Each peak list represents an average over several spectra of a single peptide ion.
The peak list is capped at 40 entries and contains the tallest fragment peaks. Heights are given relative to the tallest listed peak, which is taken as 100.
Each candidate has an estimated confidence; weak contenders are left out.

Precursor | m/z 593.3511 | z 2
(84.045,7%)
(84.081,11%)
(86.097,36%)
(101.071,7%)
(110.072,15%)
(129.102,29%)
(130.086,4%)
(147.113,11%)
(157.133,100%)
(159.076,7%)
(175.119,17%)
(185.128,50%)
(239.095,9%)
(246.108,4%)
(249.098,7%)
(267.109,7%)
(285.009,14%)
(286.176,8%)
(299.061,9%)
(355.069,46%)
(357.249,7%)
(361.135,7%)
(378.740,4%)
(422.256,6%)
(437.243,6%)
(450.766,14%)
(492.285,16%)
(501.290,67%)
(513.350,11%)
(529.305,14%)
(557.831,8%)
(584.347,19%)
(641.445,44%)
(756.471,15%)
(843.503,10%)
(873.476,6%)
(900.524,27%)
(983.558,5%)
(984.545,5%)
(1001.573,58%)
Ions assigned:
  84.08 imm(K-NH3)
  86.10 imm(L/I)
  129.10 y1-H2O
  130.09 y1-NH3
  147.11 y1
  157.13 a2
  159.08 internal TG
  185.13 b2
  246.11 internal TGS
  286.18 b3
  357.25 y3
  361.14 internal TGSN[Deamidated]
  378.74 y6 2+
  422.26 y7 2+
  450.77 y8 2+
  492.29 y9-H2O 2+
  501.29 y9 2+
  513.35 y4
  557.83 y10 2+
  584.35 precursor-H2O 2+
  641.45 y5
  756.47 y6
  843.50 y7
  900.52 y8
  983.56 y9-H2O
  984.55 y9-NH3
  1001.57 y9
Top candidate: AITGSN[Deamidated]KRPLK
Conf.: 99%
Could also be: -
Formula: C51H92N16O16 | Calculated mass: 1184.6877 Da | From protein: DNA-directed RNA polymerase subunit beta' (rpoC, P0A8T7) | Species: Escherichia coli | Order not fixed by the main ion series: P9-L10

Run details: Organism(s): Escherichia coli. The method of fragmentation was HCD.